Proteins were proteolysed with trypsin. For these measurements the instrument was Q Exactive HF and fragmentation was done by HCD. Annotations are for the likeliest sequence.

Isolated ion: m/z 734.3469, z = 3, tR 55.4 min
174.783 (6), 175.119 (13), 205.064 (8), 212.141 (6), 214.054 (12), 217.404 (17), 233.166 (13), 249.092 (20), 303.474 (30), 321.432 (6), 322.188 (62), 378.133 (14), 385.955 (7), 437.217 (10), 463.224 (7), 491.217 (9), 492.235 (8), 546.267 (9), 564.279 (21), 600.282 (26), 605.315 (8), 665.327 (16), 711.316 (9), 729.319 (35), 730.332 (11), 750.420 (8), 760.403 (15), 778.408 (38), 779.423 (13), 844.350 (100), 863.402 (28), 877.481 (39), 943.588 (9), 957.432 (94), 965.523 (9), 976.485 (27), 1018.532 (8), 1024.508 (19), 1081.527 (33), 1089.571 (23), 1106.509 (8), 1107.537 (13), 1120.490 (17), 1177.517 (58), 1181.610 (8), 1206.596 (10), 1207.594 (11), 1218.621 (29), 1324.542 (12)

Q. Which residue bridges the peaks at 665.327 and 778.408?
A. The observed gap, 113.081, agrees with the residue mass of leucine or isoleucine (L/I), 113.084.

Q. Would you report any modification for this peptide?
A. Yes. Reportable: oxidation on M9.

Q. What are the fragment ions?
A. 175.12 is y1 | 322.19 is y2 | 437.22 is y3 | 600.28 is y4 | 729.32 is y5 | 844.35 is y6 | 957.43 is y7 | 1120.49 is y8 | 1177.52 is y9 | 1324.54 is y10 | 564.28 is b5 | 665.33 is b6 | 778.41 is b7 | 877.48 is b8 | 1024.51 is b9 | 1081.53 is b10 | 711.32 is y5-18 | 546.27 is b5-18 | 760.40 is b7-18 | 750.42 is a7 | 205.06 is int M[+15.9949]G

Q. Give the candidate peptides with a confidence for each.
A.
  TPEHVTLVM[+15.9949]GYLDEYDFR (99%)